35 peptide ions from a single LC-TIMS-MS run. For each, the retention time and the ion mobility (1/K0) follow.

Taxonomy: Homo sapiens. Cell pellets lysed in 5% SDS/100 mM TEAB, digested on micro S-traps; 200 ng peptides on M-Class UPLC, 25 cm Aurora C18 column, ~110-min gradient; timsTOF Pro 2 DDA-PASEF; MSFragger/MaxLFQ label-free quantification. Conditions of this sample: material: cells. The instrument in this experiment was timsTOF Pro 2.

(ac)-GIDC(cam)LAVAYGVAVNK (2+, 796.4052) RT 76.8 min; 1/K0 = 1.013
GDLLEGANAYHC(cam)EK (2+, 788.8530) RT 50.4 min; 1/K0 = 1.072
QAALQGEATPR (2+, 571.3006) RT 35.8 min; 1/K0 = 0.869
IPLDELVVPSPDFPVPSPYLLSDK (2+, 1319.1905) RT 113.0 min; 1/K0 = 1.317
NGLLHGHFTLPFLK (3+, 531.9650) RT 92.1 min; 1/K0 = 0.874
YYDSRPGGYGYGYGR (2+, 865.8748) RT 50.2 min; 1/K0 = 1.038
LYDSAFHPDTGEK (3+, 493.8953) RT 49.5 min; 1/K0 = 0.797
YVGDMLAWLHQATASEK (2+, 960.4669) RT 99.0 min; 1/K0 = 1.203
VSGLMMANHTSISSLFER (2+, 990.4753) RT 91.5 min; 1/K0 = 1.190
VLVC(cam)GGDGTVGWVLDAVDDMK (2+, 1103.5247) RT 110.3 min; 1/K0 = 1.214
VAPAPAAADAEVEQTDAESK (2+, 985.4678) RT 55.0 min; 1/K0 = 1.127
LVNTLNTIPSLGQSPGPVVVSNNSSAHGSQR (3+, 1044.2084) RT 84.9 min; 1/K0 = 1.017
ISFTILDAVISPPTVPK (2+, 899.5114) RT 109.5 min; 1/K0 = 1.100
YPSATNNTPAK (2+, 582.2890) RT 33.0 min; 1/K0 = 0.870
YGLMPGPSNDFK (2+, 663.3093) RT 72.1 min; 1/K0 = 0.921
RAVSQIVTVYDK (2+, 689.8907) RT 51.0 min; 1/K0 = 0.976
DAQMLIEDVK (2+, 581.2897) RT 72.6 min; 1/K0 = 0.888
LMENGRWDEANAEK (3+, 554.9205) RT 47.2 min; 1/K0 = 0.779
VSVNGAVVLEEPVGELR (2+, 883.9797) RT 89.0 min; 1/K0 = 1.076
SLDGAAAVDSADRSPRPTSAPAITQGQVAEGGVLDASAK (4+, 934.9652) RT 76.7 min; 1/K0 = 1.054
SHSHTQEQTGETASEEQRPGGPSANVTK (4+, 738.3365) RT 33.2 min; 1/K0 = 0.920
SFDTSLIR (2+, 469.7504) RT 63.5 min; 1/K0 = 0.789
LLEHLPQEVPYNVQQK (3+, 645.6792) RT 73.3 min; 1/K0 = 0.829
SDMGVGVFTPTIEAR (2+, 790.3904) RT 86.8 min; 1/K0 = 1.027
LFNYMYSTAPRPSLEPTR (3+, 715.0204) RT 81.7 min; 1/K0 = 0.892
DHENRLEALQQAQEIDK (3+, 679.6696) RT 58.5 min; 1/K0 = 0.828
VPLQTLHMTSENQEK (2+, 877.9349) RT 50.7 min; 1/K0 = 1.090
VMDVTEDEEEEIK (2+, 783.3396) RT 62.9 min; 1/K0 = 0.997
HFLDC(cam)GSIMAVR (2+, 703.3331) RT 72.4 min; 1/K0 = 0.964
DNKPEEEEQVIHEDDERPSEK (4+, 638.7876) RT 43.3 min; 1/K0 = 0.885
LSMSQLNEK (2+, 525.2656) RT 47.7 min; 1/K0 = 0.834
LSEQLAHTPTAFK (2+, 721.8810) RT 54.4 min; 1/K0 = 0.991
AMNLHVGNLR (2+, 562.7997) RT 50.7 min; 1/K0 = 0.889
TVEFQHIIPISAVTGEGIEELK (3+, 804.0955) RT 100.5 min; 1/K0 = 1.038
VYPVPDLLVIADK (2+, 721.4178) RT 101.2 min; 1/K0 = 0.987